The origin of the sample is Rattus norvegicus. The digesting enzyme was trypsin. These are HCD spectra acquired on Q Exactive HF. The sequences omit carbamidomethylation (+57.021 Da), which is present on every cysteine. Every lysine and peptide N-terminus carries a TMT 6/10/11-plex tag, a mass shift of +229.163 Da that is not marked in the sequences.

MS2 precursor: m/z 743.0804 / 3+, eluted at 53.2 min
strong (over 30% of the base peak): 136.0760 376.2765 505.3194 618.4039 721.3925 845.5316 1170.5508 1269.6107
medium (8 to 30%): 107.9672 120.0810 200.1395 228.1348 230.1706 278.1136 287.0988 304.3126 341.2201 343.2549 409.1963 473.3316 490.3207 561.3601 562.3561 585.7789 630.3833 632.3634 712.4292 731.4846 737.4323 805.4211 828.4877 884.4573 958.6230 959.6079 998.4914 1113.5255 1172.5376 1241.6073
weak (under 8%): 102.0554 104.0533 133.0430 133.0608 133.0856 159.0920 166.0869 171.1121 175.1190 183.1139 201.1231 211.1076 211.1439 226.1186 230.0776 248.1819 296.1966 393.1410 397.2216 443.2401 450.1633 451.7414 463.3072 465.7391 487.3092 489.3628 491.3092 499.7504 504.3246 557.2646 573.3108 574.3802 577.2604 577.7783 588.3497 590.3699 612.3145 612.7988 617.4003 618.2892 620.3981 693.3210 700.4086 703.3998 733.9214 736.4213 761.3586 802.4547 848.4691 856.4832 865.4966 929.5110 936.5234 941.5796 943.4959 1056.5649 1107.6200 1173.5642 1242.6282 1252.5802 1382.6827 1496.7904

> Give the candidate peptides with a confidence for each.
LFACYNDGVINLLEK
Match probability: 99%

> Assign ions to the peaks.
376.28 [y1], 505.32 [y2], 618.40 [y3], 731.48 [y4], 845.53 [y5], 958.62 [y6], 343.25 [b1], 490.32 [b2], 561.36 [b3], 721.39 [b4], 884.46 [b5], 998.49 [b6], 1113.53 [b7], 1170.55 [b8], 1269.61 [b9], 487.31 [y2-H2O], 941.58 [y6-NH3], 1252.58 [b9-NH3], 200.14 [int(IN-CO)], 228.13 [int(IN)], 230.08 [int(ND)], 278.11 [int(YN)], 287.10 [int(NDG)], 341.22 [int(INL)], 393.14 [int(YND)], 450.16 [int(YNDG)], 102.06 [imm E], 120.08 [imm F], 133.04 [imm C(cam)], 136.08 [imm Y], 230.17 [intact tag]

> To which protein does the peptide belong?
Clathrin coat assembly protein AP180 (Snap91, Q05140), residues 207 to 221.

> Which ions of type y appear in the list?
y1, y2, y3, y4, y5 and y6.